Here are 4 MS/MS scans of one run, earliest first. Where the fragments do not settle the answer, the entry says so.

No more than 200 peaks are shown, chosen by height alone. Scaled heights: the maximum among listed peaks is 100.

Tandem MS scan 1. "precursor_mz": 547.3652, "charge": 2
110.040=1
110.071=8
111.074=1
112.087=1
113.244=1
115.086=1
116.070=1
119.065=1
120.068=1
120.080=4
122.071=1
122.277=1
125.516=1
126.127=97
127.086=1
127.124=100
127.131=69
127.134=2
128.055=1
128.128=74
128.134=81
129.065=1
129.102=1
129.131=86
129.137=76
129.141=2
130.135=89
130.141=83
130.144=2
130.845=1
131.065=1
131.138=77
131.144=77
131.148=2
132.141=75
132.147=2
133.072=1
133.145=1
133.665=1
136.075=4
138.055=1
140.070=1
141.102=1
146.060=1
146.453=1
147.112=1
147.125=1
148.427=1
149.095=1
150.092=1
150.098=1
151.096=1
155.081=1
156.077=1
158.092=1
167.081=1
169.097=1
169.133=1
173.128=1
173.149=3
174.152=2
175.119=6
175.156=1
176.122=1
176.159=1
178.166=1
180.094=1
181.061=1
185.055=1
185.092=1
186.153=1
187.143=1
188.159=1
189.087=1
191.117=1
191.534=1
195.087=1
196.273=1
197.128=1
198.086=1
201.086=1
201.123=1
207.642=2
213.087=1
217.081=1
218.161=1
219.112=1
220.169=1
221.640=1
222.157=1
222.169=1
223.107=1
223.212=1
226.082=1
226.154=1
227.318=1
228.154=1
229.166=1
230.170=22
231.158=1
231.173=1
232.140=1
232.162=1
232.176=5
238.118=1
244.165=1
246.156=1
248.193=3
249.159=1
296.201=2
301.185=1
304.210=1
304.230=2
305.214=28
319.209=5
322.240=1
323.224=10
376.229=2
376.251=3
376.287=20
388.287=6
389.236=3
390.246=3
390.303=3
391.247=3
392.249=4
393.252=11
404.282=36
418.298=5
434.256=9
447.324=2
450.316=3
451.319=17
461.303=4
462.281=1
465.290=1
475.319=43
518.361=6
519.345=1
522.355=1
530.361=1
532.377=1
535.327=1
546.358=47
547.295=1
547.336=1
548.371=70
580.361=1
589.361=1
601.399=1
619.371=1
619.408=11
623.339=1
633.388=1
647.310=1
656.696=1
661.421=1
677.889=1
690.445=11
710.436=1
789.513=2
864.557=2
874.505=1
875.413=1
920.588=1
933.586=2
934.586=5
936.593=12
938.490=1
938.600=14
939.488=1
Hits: no peptide assigned

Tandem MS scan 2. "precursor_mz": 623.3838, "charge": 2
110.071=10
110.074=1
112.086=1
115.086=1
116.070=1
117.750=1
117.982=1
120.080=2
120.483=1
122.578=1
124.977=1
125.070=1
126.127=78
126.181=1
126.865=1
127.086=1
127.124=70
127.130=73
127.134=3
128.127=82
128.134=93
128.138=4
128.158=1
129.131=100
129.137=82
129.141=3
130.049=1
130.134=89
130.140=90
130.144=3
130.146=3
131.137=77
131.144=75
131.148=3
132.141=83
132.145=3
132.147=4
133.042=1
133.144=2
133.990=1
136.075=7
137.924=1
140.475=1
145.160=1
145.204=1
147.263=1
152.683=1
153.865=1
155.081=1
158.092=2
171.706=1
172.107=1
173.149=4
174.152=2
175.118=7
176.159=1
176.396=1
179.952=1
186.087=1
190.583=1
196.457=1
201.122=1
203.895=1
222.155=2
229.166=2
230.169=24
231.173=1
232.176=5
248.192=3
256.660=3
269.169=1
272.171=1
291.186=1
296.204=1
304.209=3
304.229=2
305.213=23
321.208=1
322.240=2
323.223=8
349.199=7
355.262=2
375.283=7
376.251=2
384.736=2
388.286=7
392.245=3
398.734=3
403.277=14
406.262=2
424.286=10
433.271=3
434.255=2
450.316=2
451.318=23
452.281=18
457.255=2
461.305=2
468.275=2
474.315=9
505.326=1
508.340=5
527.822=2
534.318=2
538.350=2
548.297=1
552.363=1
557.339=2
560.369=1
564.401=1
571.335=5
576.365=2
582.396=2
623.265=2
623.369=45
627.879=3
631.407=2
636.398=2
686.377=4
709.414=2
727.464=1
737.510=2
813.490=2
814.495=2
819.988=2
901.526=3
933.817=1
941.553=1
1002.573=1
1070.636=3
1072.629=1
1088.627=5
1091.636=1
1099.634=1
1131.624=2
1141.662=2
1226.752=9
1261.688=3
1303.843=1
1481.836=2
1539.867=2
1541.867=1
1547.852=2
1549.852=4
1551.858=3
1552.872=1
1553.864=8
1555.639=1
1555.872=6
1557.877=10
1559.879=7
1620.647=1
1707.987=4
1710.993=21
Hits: unknown

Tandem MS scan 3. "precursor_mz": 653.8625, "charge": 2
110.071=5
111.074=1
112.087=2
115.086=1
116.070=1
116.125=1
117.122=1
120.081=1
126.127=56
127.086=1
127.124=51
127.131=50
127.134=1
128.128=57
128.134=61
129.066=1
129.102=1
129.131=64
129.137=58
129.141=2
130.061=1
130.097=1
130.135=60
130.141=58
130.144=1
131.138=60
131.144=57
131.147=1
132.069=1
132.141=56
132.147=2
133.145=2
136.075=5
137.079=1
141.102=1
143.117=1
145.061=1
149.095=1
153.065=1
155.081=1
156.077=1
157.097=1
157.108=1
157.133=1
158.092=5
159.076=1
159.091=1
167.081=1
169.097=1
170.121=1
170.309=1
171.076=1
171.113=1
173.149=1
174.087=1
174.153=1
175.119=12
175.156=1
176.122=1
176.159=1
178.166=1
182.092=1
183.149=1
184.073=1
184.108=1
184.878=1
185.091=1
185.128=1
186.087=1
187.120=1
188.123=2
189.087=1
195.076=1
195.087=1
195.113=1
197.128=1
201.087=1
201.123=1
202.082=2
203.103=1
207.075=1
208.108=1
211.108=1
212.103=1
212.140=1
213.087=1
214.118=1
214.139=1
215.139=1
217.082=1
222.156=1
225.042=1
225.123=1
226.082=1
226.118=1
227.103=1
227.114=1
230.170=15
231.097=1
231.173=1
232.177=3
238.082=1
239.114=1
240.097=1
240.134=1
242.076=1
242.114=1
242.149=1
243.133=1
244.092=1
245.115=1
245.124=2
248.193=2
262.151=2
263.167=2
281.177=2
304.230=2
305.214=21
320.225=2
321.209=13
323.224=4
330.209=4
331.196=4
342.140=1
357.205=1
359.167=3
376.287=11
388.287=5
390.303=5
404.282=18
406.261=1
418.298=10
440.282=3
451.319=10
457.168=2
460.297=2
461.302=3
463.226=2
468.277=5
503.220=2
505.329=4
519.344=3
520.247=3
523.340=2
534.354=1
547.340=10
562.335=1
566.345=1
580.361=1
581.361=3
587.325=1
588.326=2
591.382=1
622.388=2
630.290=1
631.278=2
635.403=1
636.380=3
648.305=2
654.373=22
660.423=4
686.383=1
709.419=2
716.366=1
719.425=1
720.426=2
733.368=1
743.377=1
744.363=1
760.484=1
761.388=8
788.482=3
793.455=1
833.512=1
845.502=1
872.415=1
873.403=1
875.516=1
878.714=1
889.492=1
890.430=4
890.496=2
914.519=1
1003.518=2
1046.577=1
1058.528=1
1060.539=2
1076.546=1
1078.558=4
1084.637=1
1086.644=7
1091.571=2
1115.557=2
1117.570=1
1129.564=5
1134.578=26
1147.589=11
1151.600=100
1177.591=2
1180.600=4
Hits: unknown

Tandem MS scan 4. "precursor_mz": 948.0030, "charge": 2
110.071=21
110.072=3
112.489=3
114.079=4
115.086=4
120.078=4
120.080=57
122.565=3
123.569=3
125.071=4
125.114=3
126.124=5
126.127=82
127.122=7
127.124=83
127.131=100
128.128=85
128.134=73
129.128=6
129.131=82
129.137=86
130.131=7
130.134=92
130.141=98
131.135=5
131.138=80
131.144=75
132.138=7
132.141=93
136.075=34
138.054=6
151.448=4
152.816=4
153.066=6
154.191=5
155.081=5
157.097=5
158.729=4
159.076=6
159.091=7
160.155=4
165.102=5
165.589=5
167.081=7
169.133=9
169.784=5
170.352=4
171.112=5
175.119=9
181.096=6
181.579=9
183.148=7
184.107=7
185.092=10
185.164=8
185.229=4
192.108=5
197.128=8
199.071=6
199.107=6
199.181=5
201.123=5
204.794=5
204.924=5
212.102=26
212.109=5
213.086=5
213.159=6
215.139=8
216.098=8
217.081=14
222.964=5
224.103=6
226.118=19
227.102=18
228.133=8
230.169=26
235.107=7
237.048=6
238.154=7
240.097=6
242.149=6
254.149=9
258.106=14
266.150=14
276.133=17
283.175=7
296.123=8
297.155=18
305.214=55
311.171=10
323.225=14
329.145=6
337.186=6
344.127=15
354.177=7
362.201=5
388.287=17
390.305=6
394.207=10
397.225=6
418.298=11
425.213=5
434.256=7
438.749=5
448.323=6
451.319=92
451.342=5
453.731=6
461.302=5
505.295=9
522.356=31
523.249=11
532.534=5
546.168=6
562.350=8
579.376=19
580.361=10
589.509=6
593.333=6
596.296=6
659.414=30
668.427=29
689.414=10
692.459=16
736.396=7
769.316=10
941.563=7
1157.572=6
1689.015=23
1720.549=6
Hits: no reliable match

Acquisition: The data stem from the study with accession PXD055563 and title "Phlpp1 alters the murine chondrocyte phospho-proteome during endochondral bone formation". Sample origin: Mus musculus. Cell lysis in SDS/TEAB, S-trap trypsin digestion, TMTpro labelling, basic pH fractionation into 12 concatenated fractions; part analysed as total proteome, rest Fe-NTA phosphopeptide enriched; nanoLC C18 120 min gradient, Orbitrap Eclipse DDA. Experimental condition: material: chondrocytes; extract: total protein (unenriched); fraction: 02. The protein sample was treated with trypsin for digestion.